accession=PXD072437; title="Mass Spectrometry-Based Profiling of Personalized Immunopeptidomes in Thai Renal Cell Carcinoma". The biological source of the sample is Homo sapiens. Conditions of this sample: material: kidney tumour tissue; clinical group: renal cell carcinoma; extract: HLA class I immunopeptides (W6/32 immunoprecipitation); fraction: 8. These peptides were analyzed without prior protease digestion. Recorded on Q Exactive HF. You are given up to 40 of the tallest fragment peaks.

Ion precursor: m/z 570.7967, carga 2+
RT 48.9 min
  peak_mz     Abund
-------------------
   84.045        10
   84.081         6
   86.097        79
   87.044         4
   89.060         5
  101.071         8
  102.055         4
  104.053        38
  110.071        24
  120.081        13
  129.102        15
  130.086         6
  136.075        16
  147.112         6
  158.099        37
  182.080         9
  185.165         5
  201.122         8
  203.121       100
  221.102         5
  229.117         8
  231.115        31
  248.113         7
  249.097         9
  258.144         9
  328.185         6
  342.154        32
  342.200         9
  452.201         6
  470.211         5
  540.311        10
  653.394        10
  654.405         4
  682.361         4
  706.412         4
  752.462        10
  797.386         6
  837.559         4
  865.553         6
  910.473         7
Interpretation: MVLDIVQHW
Confidence: almost certain, 99%
Chemical formula: C53H81N13O13S
Calculated monoisotopic mass: 1139.5798 Da
Precursor error: -0.8 ppm
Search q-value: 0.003
Order not shown by the fragments: M1-V2, I5-V6, H8-W9
Annotated peaks:
a2: 203.12
imm L/I: 86.10
imm M: 104.05
y2: 342.15
b2: 231.12
imm H: 110.07
imm Q-NH3: 84.05
internal-LDI: 342.20
internal-LD: 229.12
internal-LD-CO: 201.12
imm Q: 101.07
y7: 910.47
internal-VLD: 328.19
y6: 797.39
y3-H2O: 452.20
y3: 470.21
y5: 682.36